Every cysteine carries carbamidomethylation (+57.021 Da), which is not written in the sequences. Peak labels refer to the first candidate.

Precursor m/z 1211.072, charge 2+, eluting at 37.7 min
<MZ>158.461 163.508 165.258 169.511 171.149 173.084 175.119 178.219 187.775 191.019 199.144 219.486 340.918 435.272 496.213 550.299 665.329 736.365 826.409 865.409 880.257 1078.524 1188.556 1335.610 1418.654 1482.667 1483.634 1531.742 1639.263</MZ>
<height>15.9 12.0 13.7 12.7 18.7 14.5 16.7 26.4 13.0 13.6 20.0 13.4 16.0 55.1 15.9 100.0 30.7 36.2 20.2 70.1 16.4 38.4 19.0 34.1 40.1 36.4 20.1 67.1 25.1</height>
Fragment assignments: 175.119 y1; 435.272 y3; 550.299 y4; 665.329 y5; 736.365 y6; 865.409 y7; 1078.524 y9; 1335.610 y11; 1482.667 y12; 199.144 b2; 826.409 b8; 1188.556 y10-H2O; 1418.654 y12-CH4SO; 1531.742 y13-CH4SO; 171.149 a2
Hits:
1. VVDQNGNVLM(ox)EQNVEAN(deam)DIFR: firm
PTMs: oxidation on M10 and deamidation on N17; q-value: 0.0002; Protein match: Isocitrate dehydrogenase [NADP] (Fjoh_2181, A5FHV4); Position in protein: 436-456; Protein's organism: Flavobacterium johnsoniae; Precursor neutral mass: 2420.129 Da

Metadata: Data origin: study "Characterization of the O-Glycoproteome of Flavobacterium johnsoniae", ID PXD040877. The sample was sourced from Flavobacterium johnsoniae UW101. The sample: strain: UW101; extract: SDS-PAGE gel bands, trypsin digest. Digested with trypsin. The instrument in this experiment was Orbitrap Fusion Lumos.